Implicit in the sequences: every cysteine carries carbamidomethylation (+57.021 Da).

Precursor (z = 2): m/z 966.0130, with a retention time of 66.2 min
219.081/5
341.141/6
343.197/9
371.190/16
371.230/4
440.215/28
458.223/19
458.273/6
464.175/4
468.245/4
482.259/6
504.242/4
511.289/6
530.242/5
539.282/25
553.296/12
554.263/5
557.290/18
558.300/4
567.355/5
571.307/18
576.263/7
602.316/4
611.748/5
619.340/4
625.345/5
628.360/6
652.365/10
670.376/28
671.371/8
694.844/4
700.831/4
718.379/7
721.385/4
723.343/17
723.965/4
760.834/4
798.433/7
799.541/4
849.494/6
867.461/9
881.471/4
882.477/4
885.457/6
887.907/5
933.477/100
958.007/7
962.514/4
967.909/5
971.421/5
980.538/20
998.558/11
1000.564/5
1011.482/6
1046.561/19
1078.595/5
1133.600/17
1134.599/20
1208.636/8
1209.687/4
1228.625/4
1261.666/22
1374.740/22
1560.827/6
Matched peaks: 576.263 (y5); 723.343 (y6 +F); 933.477 (y8 +PI); 1046.561 (y9 +I); 1133.600 (y10 +S); 1261.666 (y11 +Q); 1374.740 (y12 +I); 1560.827 (y14 +SV); 371.190 (b4); 458.223 (b5 +S); 557.290 (b6 +V); 670.376 (b7 +I); 798.433 (b8 +Q); 885.457 (b9 +S); 998.558 (b10 +I); 558.300 (y10-H2O++); 440.215 (b5-H2O); 539.282 (b6-H2O); 652.365 (b7-H2O); 867.461 (b9-H2O); 980.538 (b10-H2O); 1078.595 (b11-NH3); 343.197 (a4); 504.242 (internal IFNE); 1134.599 (y10 isotope)
Putative peptide: AEAVSVIQSIPIFNETGR
Confidence: very high
Other possibilities: none in contention
Precursor error: -2.4 ppm | Matched intensity: 68% | Organism: Homo sapiens | Observed mass: 1930.011 Da

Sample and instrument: This sample is of Homo sapiens origin. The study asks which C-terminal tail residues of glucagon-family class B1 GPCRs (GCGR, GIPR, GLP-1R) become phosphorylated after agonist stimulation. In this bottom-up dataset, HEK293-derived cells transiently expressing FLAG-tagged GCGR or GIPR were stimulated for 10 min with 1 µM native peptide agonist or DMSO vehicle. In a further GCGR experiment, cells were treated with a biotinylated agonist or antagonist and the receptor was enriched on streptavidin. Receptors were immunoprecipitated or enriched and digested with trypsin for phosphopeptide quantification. Recorded for this sample: strain: FreeStyle 293-F; material: cells; treatment: vehicle (DMSO); time: 10 min. enzyme=trypsin.